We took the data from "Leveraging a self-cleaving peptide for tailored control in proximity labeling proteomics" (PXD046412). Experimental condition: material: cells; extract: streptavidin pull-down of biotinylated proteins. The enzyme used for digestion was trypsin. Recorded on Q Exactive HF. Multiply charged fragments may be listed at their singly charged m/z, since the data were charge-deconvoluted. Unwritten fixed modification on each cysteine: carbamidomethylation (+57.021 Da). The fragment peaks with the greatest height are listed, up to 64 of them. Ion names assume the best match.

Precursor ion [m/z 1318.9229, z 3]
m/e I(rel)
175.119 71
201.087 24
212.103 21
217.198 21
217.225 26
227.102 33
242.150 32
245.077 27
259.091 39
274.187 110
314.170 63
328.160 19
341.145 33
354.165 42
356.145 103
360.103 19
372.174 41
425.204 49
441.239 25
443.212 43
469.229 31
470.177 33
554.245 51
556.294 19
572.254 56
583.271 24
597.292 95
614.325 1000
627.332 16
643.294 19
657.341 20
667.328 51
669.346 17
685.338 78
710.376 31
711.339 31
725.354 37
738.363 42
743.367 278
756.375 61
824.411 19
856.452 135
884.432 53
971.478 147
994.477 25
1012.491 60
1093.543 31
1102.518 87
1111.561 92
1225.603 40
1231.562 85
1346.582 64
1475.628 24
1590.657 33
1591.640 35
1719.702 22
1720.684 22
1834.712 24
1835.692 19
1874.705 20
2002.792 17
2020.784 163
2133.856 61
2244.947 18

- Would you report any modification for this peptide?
  None to report.

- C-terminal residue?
  Residue: arginine (R).

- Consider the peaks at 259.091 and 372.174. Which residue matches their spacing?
  The gap amounts to 113.083; the matching residue is leucine or isoleucine (L/I) at residue mass 113.084.

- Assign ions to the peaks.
  y1+ 175.12; y2+ 274.19; y5+ 614.33; y6+ 743.37; y7+ 856.45; y8+ 971.48; y9+ 1102.52; y10+ 1231.56; y11+ 1346.58; y12+ 1475.63; y13+ 1590.66; y14+ 1719.70; y15+ 1834.71; y17+ 2020.78; y18+ 2133.86; b2+ 259.09; b3+ 372.17; b4+ 443.21; b5+ 572.25; b6+ 685.34; b7+ 756.38; b8+ 884.43; b9+ 1012.49; b10+ 1111.56; b11+ 1225.60; y5-NH3+ 597.29; y6-H2O+ 725.35; y17-H2O+ 2002.79; b3-H2O+ 354.17; b4-H2O+ 425.20; b5-H2O+ 554.25; b6-H2O+ 667.33; b7-H2O+ 738.36; b9-H2O+ 994.48; b10-H2O+ 1093.54; a6+ 657.34; int AE 201.09; int NP 212.10; int PE 227.10; int IQ 242.15; int ED 245.08; int ELA 314.17; int AQQ 328.16; int NPE 341.15; int PEE 356.15; int DED 360.10; int PEEI 469.23

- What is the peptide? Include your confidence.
  EELAELAQQVNPEEIQLGEDEDEDEMDLEPNEVR (very high)

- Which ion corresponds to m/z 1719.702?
  The peak at m/z 1719.702 is assigned to y14+, which represents the last 14 residues (EDEDEMDLEPNEVR), charge 1+.

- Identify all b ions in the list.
  b2, b3, b4, b5, b6, b7, b8, b9, b10 and b11.